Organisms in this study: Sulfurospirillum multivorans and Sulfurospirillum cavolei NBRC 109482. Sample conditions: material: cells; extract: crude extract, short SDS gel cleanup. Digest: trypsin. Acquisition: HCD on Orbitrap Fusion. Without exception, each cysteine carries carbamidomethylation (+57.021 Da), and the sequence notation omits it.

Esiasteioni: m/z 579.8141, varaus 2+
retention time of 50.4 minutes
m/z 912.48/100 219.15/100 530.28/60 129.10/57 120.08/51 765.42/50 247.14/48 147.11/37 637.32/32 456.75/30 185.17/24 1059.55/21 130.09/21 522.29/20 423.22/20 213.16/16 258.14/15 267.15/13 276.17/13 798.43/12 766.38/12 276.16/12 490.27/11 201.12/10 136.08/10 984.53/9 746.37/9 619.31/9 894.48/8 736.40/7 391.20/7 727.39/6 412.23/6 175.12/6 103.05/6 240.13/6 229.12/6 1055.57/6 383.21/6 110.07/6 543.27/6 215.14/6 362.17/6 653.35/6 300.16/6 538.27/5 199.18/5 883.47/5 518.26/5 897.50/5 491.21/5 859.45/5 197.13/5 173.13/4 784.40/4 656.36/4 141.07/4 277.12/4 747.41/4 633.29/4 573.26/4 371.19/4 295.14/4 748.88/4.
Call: VFFKDVFEK (confident, 99%)
Precursor mass error: +1.3 ppm; Cleavages seen: 8 of 8; Protein: Isocitrate dehydrogenase [NADP] (icd, A0AA86ANI6); Residues: 275-283; Species: Sulfurospirillum multivorans; Measured neutral mass: 1157.614 Da; Order taken from the database: none
Fragment matches:
mz,ion
120.08,imm. F
129.10,y_1-H2O
130.09,y_1-NH3
147.11,y_1
219.15,a_2
247.14,b_2
258.14,y_2-H2O
267.15,internal-FF-CO
276.16,y_2
276.17,internal-FK
277.12,internal-FE
295.14,internal-FF
362.17,internal-DVF
383.21,y_6++
391.20,internal-FKD
423.22,y_3
456.75,y_7++
490.27,internal-FKDV
491.21,internal-DVFE
522.29,y_4
530.28,y_8++
538.27,internal-FFKD
619.31,y_5-H2O
637.32,y_5
736.40,b_6
747.41,y_6-H2O
765.42,y_6
883.47,b_7
894.48,y_7-H2O
912.48,y_7
1059.55,y_8
Likely also present: LVVEGGGAASVAAIMHQK, 3+, precursor 579.98. Ions: b_2 213.16, y_3 412.23, y_4 543.27, y_5 656.36, y_6 727.39, y_7 798.43, y_8 897.50, y_9 984.53, y_10 1055.57